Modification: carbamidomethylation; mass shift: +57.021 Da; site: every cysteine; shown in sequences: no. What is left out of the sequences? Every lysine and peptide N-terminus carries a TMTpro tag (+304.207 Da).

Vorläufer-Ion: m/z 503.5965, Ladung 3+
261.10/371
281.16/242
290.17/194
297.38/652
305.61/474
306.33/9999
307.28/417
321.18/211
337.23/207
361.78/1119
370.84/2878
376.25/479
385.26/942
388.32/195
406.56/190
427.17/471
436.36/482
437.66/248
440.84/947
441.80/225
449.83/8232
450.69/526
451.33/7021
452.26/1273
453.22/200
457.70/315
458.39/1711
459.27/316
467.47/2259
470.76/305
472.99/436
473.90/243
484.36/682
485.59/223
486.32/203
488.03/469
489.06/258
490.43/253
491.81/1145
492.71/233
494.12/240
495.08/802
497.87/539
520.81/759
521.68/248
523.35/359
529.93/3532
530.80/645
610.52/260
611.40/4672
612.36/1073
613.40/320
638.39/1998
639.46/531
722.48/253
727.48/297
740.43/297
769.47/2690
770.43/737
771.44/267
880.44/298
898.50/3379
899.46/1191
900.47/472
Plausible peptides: {"FADMECK": "99%"}
PTMs: only the fixed ones
Chemical formula: C53[13C]14H107N11[15N]4O19S2
Calculated monoisotopic mass: 1507.7660 Da
Intensity explained: 70%
Bond coverage: 5 of 6
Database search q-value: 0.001
Organism: Homo sapiens
Observed mass: 1507.768 Da
Ion assignments:
261.10/371 <none>
281.16/242 <none>
290.17/194 <none>
297.38/652 <none>
305.61/474 <none>
306.33/9999 <y2++>
307.28/417 <none>
321.18/211 <none>
337.23/207 <none>
361.78/1119 <none>
370.84/2878 <y3++>
376.25/479 <none>
385.26/942 <b4++>
388.32/195 <none>
406.56/190 <none>
427.17/471 <none>
436.36/482 <y4++>
437.66/248 <none>
440.84/947 <b5-H2O++>
441.80/225 <none>
449.83/8232 <b5++>
450.69/526 <none>
451.33/7021 <y1>
452.26/1273 <none>
453.22/200 <none>
457.70/315 <none>
458.39/1711 <none>
459.27/316 <none>
467.47/2259 <none>
470.76/305 <none>
472.99/436 <none>
473.90/243 <none>
484.36/682 <none>
485.59/223 <none>
486.32/203 <none>
488.03/469 <none>
489.06/258 <none>
490.43/253 <none>
491.81/1145 <none>
492.71/233 <none>
494.12/240 <none>
495.08/802 <none>
497.87/539 <none>
520.81/759 <none>
521.68/248 <none>
523.35/359 <b2>
529.93/3532 <b6++>
530.80/645 <none>
610.52/260 <none>
611.40/4672 <y2>
612.36/1073 <y2 M+1>
613.40/320 <none>
638.39/1998 <b3>
639.46/531 <b3 M+1>
722.48/253 <none>
727.48/297 <none>
740.43/297 <y3>
769.47/2690 <b4>
770.43/737 <b4 M+1>
771.44/267 <none>
880.44/298 <b5-H2O>
898.50/3379 <b5>
899.46/1191 <b5 M+1>
900.47/472 <none>

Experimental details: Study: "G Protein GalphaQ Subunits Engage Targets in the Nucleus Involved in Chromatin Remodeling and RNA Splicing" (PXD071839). Sample species: Homo sapiens. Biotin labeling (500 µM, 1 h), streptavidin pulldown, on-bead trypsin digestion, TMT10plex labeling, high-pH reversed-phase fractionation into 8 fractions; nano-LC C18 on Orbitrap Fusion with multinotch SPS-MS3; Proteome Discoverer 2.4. The sample: strain: HEK293A; material: cells; extract: streptavidin pulldown of biotinylated proteins; multiplexed conditions: Galphaq(Q209L)-TurboID, Galphaq(wild type)-TurboID, TurboID-CaaX control. Peptides were produced with trypsin as the protease. Fragmentation: CID; instrument: Orbitrap Fusion. Fragments were measured at unit resolution, so match them within 0.5 m/z.